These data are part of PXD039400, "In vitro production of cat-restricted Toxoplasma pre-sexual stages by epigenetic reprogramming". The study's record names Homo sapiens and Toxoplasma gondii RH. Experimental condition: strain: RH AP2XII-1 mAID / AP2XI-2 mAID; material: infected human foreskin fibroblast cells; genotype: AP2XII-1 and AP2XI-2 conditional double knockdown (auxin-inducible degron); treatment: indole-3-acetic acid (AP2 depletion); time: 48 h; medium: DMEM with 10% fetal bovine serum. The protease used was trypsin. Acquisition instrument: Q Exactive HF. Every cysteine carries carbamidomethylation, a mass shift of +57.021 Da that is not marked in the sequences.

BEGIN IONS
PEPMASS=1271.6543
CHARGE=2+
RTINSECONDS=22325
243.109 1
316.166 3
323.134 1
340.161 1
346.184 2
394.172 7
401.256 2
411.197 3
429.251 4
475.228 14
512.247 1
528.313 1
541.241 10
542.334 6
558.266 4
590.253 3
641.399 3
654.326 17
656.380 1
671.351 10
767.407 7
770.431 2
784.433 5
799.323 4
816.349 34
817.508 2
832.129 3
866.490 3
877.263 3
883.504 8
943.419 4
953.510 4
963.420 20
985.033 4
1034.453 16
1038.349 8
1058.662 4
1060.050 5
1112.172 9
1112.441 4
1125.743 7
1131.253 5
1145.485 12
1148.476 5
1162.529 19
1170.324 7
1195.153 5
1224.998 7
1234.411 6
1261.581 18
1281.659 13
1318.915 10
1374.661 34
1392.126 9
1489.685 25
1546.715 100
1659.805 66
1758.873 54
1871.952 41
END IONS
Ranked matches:
#1 QNPAFIIVLGDLVQAFPEDEGNR: 0.99
Modifications: none; Elemental formula: C114H176N30O36; Calculated monoisotopic mass: 2541.2864 Da; Cleavages seen: 18 of 22; Observed mass: 2541.294 Da; Residues the ladder does not order: Q1-N2, P17-E18, G21-R23
Labelled peaks: 243.109 (b2), 316.166 (internal PAF), 323.134 (b3-NH3), 340.161 (b3), 346.184 (y3), 394.172 (b4-NH3), 411.197 (b4), 429.251 (internal PAFI), 475.228 (y4), 541.241 (b5-NH3), 542.334 (internal PAFII), 558.266 (b5), 590.253 (y5), 641.399 (internal PAFIIV), 654.326 (b6-NH3), 671.351 (b6), 767.407 (b7-NH3), 784.433 (b7), 799.323 (y7-NH3), 816.349 (y7), 866.490 (b8-NH3), 883.504 (b8), 963.420 (y8), 1034.453 (y9), 1145.485 (y10-NH3), 1162.529 (y10), 1261.581 (y11), 1374.661 (y12), 1489.685 (y13), 1546.715 (y14), 1659.805 (y15), 1758.873 (y16), 1871.952 (y17)